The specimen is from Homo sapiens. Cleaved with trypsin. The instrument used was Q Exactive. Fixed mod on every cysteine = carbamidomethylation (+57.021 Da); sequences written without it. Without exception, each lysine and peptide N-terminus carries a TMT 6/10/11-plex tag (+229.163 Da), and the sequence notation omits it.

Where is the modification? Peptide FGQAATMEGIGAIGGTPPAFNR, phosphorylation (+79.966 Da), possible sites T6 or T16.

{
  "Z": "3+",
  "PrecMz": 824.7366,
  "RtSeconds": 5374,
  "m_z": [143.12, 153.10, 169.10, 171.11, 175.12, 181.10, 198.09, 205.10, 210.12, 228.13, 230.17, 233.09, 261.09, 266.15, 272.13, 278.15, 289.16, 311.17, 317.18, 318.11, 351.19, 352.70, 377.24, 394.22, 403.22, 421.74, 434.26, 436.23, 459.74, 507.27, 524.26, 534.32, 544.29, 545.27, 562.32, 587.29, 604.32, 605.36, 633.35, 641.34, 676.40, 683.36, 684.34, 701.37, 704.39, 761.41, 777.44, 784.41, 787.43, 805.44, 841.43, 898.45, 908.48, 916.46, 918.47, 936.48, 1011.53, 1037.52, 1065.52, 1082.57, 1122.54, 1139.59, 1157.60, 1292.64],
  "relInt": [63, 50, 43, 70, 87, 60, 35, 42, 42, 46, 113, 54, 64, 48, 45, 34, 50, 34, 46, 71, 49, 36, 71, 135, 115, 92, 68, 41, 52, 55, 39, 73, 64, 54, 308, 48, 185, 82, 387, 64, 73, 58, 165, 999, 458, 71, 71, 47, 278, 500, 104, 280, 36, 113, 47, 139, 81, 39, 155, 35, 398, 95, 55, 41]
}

The site is T16: FGQAATMEGIGAIGGT[Phospho]PPAFNR. Compatible with b6 at 805.44, b8 at 1065.52 and b9 at 1122.54: T16. Not compatible: T6.

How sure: confident
Explained peaks: 143.12 (internal-GI-CO); 169.10 (internal-PA); 171.11 (internal-GI); 175.12 (y1); 205.10 (internal-TM-CO); 228.13 (internal-GIG); 230.17 (tag ion); 233.09 (internal-TM); 261.09 (internal-ME); 266.15 (internal-PPA); 272.13 (y2-NH3); 289.16 (y2); 318.11 (internal-MEG); 351.19 (y6²⁺); 377.24 (b1); 434.26 (b2); 436.23 (y3); 507.27 (y4); 534.32 (a3); 562.32 (b3); 587.29 (y5-NH3); 604.32 (y5); 605.36 (a4); 633.35 (b4); 676.40 (a5); 684.34 (y6-NH3); 701.37 (y6); 704.39 (b5); 777.44 (a6); 784.41 (y7-H3PO4); 787.43 (b6-H2O); 805.44 (b6); 841.43 (y8-H3PO4); 898.45 (y9-H3PO4); 908.48 (a7); 918.47 (b7-H2O); 936.48 (b7); 1011.53 (y10-H3PO4); 1037.52 (a8); 1065.52 (b8); 1082.57 (y11-H3PO4); 1122.54 (b9); 1139.59 (y12-H3PO4); 1292.64 (b11)